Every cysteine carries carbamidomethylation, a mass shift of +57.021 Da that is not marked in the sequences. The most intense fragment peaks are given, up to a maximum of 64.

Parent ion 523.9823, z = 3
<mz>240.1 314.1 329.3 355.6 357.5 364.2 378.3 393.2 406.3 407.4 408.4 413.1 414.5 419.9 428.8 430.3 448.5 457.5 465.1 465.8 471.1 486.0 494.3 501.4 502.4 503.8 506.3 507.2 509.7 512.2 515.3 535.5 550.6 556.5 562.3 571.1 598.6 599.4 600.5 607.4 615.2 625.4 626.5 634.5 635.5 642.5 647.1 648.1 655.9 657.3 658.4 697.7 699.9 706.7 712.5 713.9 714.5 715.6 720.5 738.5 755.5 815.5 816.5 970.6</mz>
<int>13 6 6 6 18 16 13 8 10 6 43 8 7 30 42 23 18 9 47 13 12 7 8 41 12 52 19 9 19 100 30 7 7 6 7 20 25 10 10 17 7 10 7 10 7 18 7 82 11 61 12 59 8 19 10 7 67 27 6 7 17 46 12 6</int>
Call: ASVVNK(+43.01)LTGGVAGLLK
Estimated confidence: 0.90
Mods: carbamylation on K6
Elemental formula: C69H124N20O21
Share of listed intensity explained: 53%
Bond coverage: 13 of 15
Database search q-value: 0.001
Protein's organism: Bacillus subtilis
Neutral mass: 1568.925 Da
Stretches of unproven order: A1-S2, G13-L14
Marked peaks: b3-H2O (240.1) | b7^2+ (378.3) | y9^2+ (408.4) | b8-H2O^2+ (419.9) | b8^2+ (428.8) | y4 (430.3) | b9-H2O^2+ (448.5) | b9^2+ (457.5) | y10^2+ (465.1) | b10^2+ (486.0) | y5 (501.4) | y5 M+1 (502.4) | b11^2+ (535.5) | y11^2+ (550.6) | b12^2+ (571.1) | y6 (600.5) | y12^2+ (607.4) | b6-NH3 (625.4) | b6 (642.5) | b14-H2O^2+ (647.1) | b14^2+ (655.9) | y13^2+ (657.3) | y14^2+ (706.7) | b15^2+ (712.5) | y8 (714.5) | y8 M+1 (715.6) | b7-NH3 (738.5) | b7 (755.5) | y9 (815.5) | y9 M+1 (816.5) | b10 (970.6)

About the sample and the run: Sampled organism(s): Bacillus subtilis subsp. subtilis str. 168. Conditions of this sample: strain: 168 trp+; material: cells; extract: Lys-C digest; method: LTQ Orbitrap Elite, CID. Spectra were acquired by CID fragmentation. Fragment m/z values are accurate only to about 0.5.